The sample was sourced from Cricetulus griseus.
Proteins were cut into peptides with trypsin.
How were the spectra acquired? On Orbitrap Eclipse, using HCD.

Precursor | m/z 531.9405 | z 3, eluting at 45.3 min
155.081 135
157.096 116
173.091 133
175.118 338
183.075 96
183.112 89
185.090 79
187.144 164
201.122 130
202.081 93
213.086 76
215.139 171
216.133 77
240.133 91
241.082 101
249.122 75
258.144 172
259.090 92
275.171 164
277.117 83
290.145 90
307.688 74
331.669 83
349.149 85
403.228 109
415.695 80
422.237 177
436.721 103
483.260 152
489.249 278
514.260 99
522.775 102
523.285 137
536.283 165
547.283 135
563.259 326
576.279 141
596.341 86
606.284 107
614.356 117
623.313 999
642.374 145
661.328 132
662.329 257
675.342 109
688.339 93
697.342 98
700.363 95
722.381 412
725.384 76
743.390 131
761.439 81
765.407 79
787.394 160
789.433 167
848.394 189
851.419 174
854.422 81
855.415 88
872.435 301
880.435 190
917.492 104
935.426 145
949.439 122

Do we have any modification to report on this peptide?
The answer is no.

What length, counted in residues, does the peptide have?
13 amino acid residues.

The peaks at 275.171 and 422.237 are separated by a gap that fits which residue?
The residue mass of phenylalanine (F) is 147.068, which matches the gap of 147.066.

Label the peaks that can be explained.
275.171 (y2); 422.237 (y3); 536.283 (y4); 623.313 (y5); 722.381 (y6); 851.419 (y7); 614.356 (b5); 743.390 (b6); 872.435 (b7); 436.721 (b7²⁺); 258.144 (y2-NH3); 606.284 (y5-NH3); 596.341 (b5-H2O); 725.384 (b6-H2O); 854.422 (b7-H2O); 855.415 (b7-NH3); 349.149 (int. SNF)

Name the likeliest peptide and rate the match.
KKDLEEEVSNFQK
Assignment confidence: 0.99
Other candidates: none in contention

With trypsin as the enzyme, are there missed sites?
2 in total, after K1 and K2.

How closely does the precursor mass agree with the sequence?
Error -3.1 ppm vs. calculated m/z 531.9421.